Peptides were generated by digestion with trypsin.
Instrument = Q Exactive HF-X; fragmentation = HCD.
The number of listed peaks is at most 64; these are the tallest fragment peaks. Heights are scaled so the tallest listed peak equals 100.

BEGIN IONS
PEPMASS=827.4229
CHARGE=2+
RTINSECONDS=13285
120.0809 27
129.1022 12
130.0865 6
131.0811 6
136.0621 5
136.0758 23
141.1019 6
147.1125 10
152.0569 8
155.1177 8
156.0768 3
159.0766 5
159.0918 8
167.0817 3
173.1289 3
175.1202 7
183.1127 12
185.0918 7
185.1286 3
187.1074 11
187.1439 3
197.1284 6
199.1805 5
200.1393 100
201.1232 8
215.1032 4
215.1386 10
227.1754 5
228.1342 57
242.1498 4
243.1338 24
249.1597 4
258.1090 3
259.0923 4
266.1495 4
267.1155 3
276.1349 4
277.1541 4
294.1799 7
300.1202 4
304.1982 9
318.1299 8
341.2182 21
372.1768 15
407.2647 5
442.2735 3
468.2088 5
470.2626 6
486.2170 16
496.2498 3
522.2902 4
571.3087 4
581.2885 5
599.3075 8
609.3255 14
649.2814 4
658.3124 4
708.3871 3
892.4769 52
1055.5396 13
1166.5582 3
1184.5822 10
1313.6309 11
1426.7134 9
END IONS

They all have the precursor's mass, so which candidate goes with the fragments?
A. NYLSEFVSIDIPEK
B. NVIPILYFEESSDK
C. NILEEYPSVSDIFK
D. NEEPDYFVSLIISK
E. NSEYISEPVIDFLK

Option: C; peptide: NILEEYPSVSDIFK. Matched ions (b and y): 1 for A, 1 for B, 15 for C, 1 for D and 3 for E.

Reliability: confident
Fragment annotation: {"a2": 200.14, "b2": 228.13, "y8": 892.48, "imm. F": 120.08, "int(LE)": 243.13, "imm. Y": 136.08, "b3": 341.22, "int(PSVSD)": 486.22, "int(LEE)": 372.18, "y5": 609.33, "y9": 1055.54, "y1-H2O": 129.10, "int(SV)": 187.11, "y11": 1313.63, "y1": 147.11, "y10": 1184.58, "int(LE-CO)": 215.14, "y12": 1426.71, "b5": 599.31, "y2": 294.18, "int(PS)": 185.09, "y1-NH3": 130.09, "b4": 470.26, "y3": 407.26, "int(IL-CO)": 199.18, "int(IL)": 227.18, "b5-H2O": 581.29, "y4": 522.29, "a5": 571.31, "y2-NH3": 277.15, "int(EE)": 259.09, "y10-H2O": 1166.56, "y6": 708.39, "int(PS-H2O)": 167.08}